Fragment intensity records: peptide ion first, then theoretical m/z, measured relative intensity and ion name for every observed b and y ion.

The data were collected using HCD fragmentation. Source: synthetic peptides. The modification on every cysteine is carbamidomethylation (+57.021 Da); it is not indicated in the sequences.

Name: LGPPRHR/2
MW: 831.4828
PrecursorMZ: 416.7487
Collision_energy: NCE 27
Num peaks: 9
171.11 11 b2
175.12 100 y1
312.18 10 y2
331.70 41 y5++
360.21 20 y6++
521.32 22 b5
565.33 4 y4
658.38 55 b6
719.41 4 y6

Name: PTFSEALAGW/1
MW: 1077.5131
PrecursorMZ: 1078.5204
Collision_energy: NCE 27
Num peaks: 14
199.11 7 b2
205.10 3 y1
262.12 4 y2
333.16 5 y3
346.18 18 b3
433.21 21 b4
446.24 4 y4
517.28 5 y5
562.25 38 b5
633.29 100 b6
733.35 4 y7
746.37 68 b7
817.41 60 b8
874.43 26 b9

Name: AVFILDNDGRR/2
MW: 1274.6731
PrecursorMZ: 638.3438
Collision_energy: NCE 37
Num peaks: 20
171.11 58 b2
175.12 66 y1
309.16 81 y5++
318.18 100 b3
331.22 2 y2
366.67 9 y6++
388.24 34 y3
423.21 14 y7++
431.27 17 b4
479.76 18 y8++
503.27 2 y4
553.29 47 y9++
602.83 12 y10++
617.31 10 y5
659.38 2 b6
732.34 6 y6
845.42 6 y7
958.51 2 y8
1101.57 7 b10
1105.57 1 y9

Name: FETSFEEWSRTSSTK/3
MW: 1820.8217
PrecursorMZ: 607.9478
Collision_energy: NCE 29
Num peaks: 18
147.11 8 y1
248.16 3 y2
277.12 30 b2
335.19 1 y3
378.17 3 b3
422.22 1 y4
465.20 2 b4
476.75 2 y8++
541.27 6 y9++
605.79 8 y10++
679.32 18 y11++
722.84 24 y12++
766.41 4 y7
773.36 100 y13++
837.88 19 y14++
952.48 4 y8
1081.53 3 y9
1210.57 2 y10

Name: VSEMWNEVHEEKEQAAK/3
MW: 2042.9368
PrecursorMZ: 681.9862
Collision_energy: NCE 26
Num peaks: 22
147.11 2 y1
187.11 26 b2
218.15 2 y2
289.19 2 y3
316.15 16 b3
417.25 2 y4
447.19 6 b4
535.27 6 y9++
546.29 2 y5
584.80 6 y10++
633.27 3 b5
674.38 1 y6
706.34 35 y12++
799.38 86 y13++
803.43 2 y7
864.90 71 y14++
929.43 84 y15++
932.47 3 y8
949.42 2 b16++
972.94 100 y16++
1069.53 6 y9
1168.60 2 y10

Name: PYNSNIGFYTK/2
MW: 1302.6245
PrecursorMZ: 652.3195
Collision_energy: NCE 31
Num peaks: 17
147.11 20 y1
248.16 34 y2
261.12 50 b2
375.17 23 b3
411.22 31 y3
462.20 8 b4
558.29 12 y4
576.24 9 b5
615.31 63 y5
689.33 9 b6
728.40 24 y6
746.35 4 b7
842.44 20 y7
893.42 4 b8
929.47 40 y8
1043.52 100 y9
1206.58 57 y10